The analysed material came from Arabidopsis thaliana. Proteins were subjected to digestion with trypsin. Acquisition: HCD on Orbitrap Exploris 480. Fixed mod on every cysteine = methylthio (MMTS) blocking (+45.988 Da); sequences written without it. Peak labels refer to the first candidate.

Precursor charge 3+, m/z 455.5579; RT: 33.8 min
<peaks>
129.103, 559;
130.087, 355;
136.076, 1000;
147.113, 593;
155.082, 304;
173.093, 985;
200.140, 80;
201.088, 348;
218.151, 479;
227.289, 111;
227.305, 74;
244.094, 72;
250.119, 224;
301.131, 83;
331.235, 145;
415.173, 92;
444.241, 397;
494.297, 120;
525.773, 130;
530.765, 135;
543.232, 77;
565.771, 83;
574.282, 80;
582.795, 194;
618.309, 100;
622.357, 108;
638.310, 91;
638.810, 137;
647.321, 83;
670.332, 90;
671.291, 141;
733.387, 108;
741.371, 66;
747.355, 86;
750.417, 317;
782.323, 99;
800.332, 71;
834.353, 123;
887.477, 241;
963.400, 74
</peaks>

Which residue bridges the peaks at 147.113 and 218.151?
It works out to 71.038, which fits alanine (A) (residue mass 71.037).

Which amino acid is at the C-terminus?
K, lysine.

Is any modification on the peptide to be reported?
No, there is none to report.

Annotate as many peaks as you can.
y1-H2O+ (129.103) | y1-NH3+ (130.087) | imm Y (136.076) | y1+ (147.113) | a2+ (173.093) | y2-H2O+ (200.140) | b2+ (201.088) | y2+ (218.151) | internal EN (244.094) | internal YH (301.131) | y3+ (331.235) | internal NYH (415.173) | y7++ (444.241) | y4+ (494.297) | y8++ (525.773) | internal NYHQ (543.232) | y9-NH3++ (574.282) | y9++ (582.795) | y5+ (622.357) | y10-H2O++ (638.310) | y10-H2O++ isotope (638.810) | y10++ (647.321) | y6-NH3+ (733.387) | y6+ (750.417) | y7+ (887.477)

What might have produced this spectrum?
AENYHQQYLAK
Confidence in the match: 99%

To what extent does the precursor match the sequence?
The deviation from the calculated m/z of 455.5580 is -0.1 ppm.

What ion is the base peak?
At m/z 136.076 the ion is imm Y, which denotes the immonium ion of tyrosine.

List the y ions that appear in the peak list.
y1, y2, y3, y4, y5, y6, y7, y8, y9 and y10.

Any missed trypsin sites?
No, none.